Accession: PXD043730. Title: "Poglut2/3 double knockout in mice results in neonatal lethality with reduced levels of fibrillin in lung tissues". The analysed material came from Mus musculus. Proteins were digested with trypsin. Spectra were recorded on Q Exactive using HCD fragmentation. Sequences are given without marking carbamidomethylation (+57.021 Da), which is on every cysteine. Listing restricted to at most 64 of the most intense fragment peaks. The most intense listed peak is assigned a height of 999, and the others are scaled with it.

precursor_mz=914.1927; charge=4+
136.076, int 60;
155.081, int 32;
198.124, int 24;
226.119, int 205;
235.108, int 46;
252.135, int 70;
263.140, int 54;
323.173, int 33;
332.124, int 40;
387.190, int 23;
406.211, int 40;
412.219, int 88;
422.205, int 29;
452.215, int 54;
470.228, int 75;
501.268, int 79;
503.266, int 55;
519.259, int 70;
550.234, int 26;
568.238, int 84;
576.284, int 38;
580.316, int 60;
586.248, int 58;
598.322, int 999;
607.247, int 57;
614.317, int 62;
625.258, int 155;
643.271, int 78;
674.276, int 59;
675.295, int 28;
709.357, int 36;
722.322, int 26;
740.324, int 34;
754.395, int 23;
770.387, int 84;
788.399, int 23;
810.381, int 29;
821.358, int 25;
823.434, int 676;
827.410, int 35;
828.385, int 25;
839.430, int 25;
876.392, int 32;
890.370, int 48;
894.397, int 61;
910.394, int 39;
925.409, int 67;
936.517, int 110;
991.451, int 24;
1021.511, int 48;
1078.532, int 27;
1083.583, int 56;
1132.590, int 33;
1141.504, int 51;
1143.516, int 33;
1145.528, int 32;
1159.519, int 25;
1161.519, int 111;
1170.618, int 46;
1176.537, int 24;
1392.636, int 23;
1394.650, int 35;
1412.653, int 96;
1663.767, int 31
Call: TGDSGPAGPPGPP[Oxidation]GPPGPPGPPSGGYDFSFLPQPPQEK
Match confidence: 0.30
Also possible: TGDSGPAGPPGPPGPP[Oxidation]GPPGPPSGGYDFSFLPQPPQEK (confidence 0.05)
Same sequence; the site is what is uncertain.
Observed mass: 3652.742 Da
Peak labels for the leading candidate:
- 136.08: Y immonium
- 155.08: internal-GP
- 198.12: internal-PQ-CO
- 226.12: internal-PQ
- 235.11: internal-FS
- 252.14: internal-GPP
- 323.17: internal-PQP
- 387.19: y3-NH3
- 406.21: internal-PGPPG
- 412.22: y7^2
- 422.21: internal-PGPP[Oxidation]G
- 452.22: internal-PPQE
- 501.27: y4
- 503.27: internal-PPGPPG
- 519.26: internal-PPGPP[Oxidation]G
- 568.24: b7-H2O
- 580.32: y5-H2O
- 586.25: b7
- 598.32: y5
- 625.26: b8-H2O
- 643.27: b8
- 709.36: y6-NH3
- 740.32: b9
- 823.43: y7
- 876.39: b11-H2O
- 894.40: b11
- 936.52: y8
- 991.45: b12
- 1083.58: y9
- 1143.52: b14-H2O
- 1161.52: b14
- 1170.62: y10
- 1412.65: b17
- 1663.77: b20